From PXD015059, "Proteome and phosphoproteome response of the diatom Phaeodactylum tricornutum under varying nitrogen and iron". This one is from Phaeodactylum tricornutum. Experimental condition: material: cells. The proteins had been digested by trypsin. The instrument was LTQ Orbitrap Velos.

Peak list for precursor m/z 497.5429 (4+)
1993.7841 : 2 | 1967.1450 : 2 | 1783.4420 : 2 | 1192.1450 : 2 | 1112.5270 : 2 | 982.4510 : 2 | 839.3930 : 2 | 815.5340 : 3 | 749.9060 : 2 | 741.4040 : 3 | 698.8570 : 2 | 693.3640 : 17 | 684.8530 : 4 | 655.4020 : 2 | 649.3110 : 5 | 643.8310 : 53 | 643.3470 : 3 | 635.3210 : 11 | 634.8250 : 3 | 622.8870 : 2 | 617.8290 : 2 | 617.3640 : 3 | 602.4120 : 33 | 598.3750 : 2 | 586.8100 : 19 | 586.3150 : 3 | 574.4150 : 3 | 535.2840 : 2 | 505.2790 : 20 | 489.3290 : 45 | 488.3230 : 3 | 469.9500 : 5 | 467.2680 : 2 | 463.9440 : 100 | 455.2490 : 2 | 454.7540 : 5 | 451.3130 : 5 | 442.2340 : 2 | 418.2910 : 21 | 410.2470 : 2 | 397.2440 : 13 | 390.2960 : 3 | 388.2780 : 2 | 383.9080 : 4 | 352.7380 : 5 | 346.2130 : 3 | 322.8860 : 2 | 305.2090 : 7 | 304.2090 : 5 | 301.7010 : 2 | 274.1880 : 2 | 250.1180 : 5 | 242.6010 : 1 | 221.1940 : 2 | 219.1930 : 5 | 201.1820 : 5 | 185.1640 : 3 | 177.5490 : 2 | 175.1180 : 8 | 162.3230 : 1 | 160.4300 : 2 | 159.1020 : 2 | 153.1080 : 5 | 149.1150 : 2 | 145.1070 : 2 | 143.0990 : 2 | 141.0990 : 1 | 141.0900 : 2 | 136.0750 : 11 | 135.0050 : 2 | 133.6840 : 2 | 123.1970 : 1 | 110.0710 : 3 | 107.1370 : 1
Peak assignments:
  175.12 y1
  304.21 y2 2+
  397.24 y4 2+
  454.75 y5 2+
  505.28 y6 2+
  586.81 y7 2+
  643.83 y8 2+
  693.36 y9 2+
  749.91 y10 2+
  418.29 b1
  489.33 b2
  602.41 b3
  634.83 y8-H2O 2+
  635.32 y8-NH3 2+
  684.85 y9-NH3 2+
  390.30 a1
  574.42 a3
  136.08 imm. Y
  305.21 intact tag
Leading candidate: (+304.21)-IALVNYTDGEK(+304.21)R (99%)
Modifications: an iTRAQ 8-plex tag on the N-terminus and an iTRAQ 8-plex tag on K11 | Formula: C74[13C]14H147N23[15N]2O26 | Calculated mass: 1986.1359 Da | Precursor mass error: +3.3 ppm | Share of listed intensity explained: 55% | Backbone bonds with an ion: 10 of 11 | Organism: Phaeodactylum tricornutum | Observed mass: 1986.142 Da